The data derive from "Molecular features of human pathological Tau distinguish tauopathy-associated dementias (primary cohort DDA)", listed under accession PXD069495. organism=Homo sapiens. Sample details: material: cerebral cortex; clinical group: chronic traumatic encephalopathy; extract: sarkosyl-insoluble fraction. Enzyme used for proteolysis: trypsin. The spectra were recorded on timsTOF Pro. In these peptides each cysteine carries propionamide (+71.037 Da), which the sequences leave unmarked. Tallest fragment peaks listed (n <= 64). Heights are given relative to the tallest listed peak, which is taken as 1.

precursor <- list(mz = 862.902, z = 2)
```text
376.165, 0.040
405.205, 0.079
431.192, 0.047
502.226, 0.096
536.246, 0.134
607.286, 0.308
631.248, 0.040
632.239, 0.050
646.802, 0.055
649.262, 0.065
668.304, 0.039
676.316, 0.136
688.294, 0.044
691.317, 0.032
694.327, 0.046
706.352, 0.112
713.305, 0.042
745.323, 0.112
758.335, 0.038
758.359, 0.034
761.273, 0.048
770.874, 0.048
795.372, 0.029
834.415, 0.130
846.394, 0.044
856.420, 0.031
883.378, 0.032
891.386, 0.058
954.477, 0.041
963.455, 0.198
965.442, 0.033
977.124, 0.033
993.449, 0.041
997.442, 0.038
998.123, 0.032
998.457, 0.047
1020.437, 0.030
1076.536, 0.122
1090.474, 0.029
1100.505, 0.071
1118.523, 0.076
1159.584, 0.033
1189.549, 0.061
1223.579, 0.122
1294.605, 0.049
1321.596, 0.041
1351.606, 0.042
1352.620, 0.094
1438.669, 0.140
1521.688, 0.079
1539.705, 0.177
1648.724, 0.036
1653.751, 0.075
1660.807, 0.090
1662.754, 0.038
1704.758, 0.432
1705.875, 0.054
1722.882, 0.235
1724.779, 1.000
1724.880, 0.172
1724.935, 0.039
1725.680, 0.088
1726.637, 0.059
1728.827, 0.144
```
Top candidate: ANTGSAM(ox)LEQVAMTER (prob. 99%)
Molecular formula: C68H117N21O27S2
Calculated monoisotopic mass: 1723.7869 Da
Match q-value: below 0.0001
Protein: Synapsin-3 (SYN3, O14994)
Measured neutral mass: 1723.789 Da
Peak identities:
```text
376.165, 0.040 <unknown>
405.205, 0.079 <y3>
431.192, 0.047 <b5>
502.226, 0.096 <b6>
536.246, 0.134 <y4>
607.286, 0.308 <y5>
631.248, 0.040 <b7-H2O>
632.239, 0.050 <b7-NH3>
646.802, 0.055 <unknown>
649.262, 0.065 <b7>
668.304, 0.039 <unknown>
676.316, 0.136 <unknown>
688.294, 0.044 <unknown>
691.317, 0.032 <y12^2>
694.327, 0.046 <unknown>
706.352, 0.112 <y6>
713.305, 0.042 <unknown>
745.323, 0.112 <b8-NH3>
758.335, 0.038 <unknown>
758.359, 0.034 <unknown>
761.273, 0.048 <unknown>
770.874, 0.048 <unknown>
795.372, 0.029 <unknown>
834.415, 0.130 <y7>
846.394, 0.044 <unknown>
856.420, 0.031 <unknown>
883.378, 0.032 <unknown>
891.386, 0.058 <b9>
954.477, 0.041 <unknown>
963.455, 0.198 <y8>
965.442, 0.033 <unknown>
977.124, 0.033 <unknown>
993.449, 0.041 <unknown>
997.442, 0.038 <unknown>
998.123, 0.032 <unknown>
998.457, 0.047 <unknown>
1020.437, 0.030 <unknown>
1076.536, 0.122 <y9>
1090.474, 0.029 <unknown>
1100.505, 0.071 <b11-H2O>
1118.523, 0.076 <b11>
1159.584, 0.033 <unknown>
1189.549, 0.061 <b12>
1223.579, 0.122 <y10>
1294.605, 0.049 <y11>
1321.596, 0.041 <unknown>
1351.606, 0.042 <unknown>
1352.620, 0.094 <unknown>
1438.669, 0.140 <y13>
1521.688, 0.079 <y14-H2O>
1539.705, 0.177 <y14>
1648.724, 0.036 <unknown>
1653.751, 0.075 <y15>
1660.807, 0.090 <unknown>
1662.754, 0.038 <unknown>
1704.758, 0.432 <unknown>
1705.875, 0.054 <unknown>
1722.882, 0.235 <unknown>
1724.779, 1.000 <precursor>
1724.880, 0.172 <unknown>
1724.935, 0.039 <unknown>
1725.680, 0.088 <unknown>
1726.637, 0.059 <unknown>
1728.827, 0.144 <unknown>
```